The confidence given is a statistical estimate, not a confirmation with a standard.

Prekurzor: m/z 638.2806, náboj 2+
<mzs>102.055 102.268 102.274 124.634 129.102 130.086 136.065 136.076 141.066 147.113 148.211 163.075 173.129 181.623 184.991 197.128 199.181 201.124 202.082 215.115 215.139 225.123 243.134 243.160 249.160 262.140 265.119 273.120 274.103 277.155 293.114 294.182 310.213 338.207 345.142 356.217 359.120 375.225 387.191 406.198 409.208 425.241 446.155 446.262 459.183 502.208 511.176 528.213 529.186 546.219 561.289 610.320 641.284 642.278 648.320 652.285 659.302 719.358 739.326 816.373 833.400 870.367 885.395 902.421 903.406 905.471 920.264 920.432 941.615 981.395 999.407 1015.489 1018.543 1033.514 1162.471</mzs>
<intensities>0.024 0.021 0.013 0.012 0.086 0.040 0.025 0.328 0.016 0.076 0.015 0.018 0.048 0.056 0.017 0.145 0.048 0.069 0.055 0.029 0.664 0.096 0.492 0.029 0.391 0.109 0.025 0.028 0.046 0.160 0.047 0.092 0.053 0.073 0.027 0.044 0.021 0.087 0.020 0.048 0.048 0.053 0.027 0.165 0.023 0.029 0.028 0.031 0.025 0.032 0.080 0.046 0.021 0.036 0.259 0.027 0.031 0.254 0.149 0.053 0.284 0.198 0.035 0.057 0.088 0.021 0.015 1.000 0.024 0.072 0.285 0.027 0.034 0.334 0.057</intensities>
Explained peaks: [(249.160, "a2"), (136.076, "immonium Y"), (999.407, "y8"), (870.367, "y7"), (277.155, "b2"), (739.326, "y6"), (294.182, "y2"), (129.102, "y1-H2O"), (147.113, "y1"), (981.395, "y8-H2O"), (1162.471, "y9"), (409.208, "y3"), (406.198, "b3"), (130.086, "y1-NH3"), (446.155, "internal-SNED"), (102.055, "immonium E"), (359.120, "internal-NED")]
Peptide: LYEMSNEDFK - 0.99
Elemental formula: C56H82N12O20S
Theoretical neutral mass: 1274.5489 Da
Matched intensity: 28%
Bonds covered: 7 of 9
Order not fixed by the main ion series: S5-E7

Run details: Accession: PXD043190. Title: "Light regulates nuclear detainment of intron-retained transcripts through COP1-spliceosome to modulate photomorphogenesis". The sample was taken from Arabidopsis thaliana. Experimental condition: genotype: DCS2 overexpression (YFP tag); treatment: immunoprecipitation bait DCS2 (YFP tag). Digestion enzyme: trypsin. Mass spectrometer Orbitrap Fusion, fragmentation HCD.